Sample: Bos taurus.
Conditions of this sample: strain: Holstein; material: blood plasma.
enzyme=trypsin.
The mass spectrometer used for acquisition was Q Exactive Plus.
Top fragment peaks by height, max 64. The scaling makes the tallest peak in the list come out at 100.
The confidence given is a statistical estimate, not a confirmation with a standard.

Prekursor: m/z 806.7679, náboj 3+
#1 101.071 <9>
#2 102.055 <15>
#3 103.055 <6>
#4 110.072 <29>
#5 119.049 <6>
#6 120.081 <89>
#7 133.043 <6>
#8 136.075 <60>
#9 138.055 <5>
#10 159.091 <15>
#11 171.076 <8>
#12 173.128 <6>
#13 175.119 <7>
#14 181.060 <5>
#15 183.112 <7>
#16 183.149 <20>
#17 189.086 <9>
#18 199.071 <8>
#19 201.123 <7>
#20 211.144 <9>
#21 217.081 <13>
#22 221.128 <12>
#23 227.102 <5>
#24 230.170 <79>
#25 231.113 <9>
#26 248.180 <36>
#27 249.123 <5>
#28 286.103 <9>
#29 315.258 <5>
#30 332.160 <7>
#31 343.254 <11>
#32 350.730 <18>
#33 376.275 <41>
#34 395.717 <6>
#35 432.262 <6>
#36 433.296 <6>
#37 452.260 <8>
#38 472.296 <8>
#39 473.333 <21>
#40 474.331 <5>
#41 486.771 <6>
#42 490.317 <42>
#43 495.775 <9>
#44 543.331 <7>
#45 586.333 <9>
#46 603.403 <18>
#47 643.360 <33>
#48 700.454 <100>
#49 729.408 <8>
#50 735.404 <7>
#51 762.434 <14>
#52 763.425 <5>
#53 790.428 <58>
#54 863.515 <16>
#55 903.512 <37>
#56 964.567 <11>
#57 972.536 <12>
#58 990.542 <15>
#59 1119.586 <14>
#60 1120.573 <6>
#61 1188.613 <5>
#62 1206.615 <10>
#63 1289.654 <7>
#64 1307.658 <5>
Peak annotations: [(376.275, "y1 +K(+229.16)"), (490.317, "y2 +N"), (603.403, "y3 +L"), (700.454, "y4 +P"), (350.730, "y4 2+"), (863.515, "y5 +Y"), (432.262, "y5 2+"), (964.567, "y6 +T"), (343.254, "b1 +(+229.16)-I"), (472.296, "b2 +E"), (586.333, "b3 +N"), (643.360, "b4 +G"), (790.428, "b5 +F"), (903.512, "b6 +L"), (990.542, "b7 +S"), (1119.586, "b8 +E"), (1206.615, "b9 +S"), (1307.658, "b10 +T"), (972.536, "b7-H2O"), (1188.613, "b9-H2O"), (1289.654, "b10-H2O"), (315.258, "a1"), (762.434, "a5"), (171.076, "int ST-H2O"), (173.128, "int LS-CO"), (183.112, "int LS-H2O"), (183.149, "int PL-CO"), (189.086, "int ST"), (199.071, "int SE-H2O"), (201.123, "int LS"), (211.144, "int PL"), (217.081, "int SE"), (221.128, "int TF-CO"), (231.113, "int TF-H2O"), (249.123, "int TF"), (102.055, "immonium E"), (120.081, "immonium F"), (136.075, "immonium Y"), (230.170, "tag ion")]
Peptide call: (+229.16)-IENGFLSESTFTYPLNK(+229.16)
Certainty: near certain, 99%
Alternative assignments: none found
PTMs: a TMT 6/10/11-plex tag on the N-terminus and a TMT 6/10/11-plex tag on K17
Theoretical neutral mass: 2417.2884 Da
Bond coverage: 16 of 16
Protein: Complement factor H (CFH, Q28085)
Position in protein: 453-469
Species: Bos taurus
Observed mass: 2417.282 Da
Stretches of unproven order: none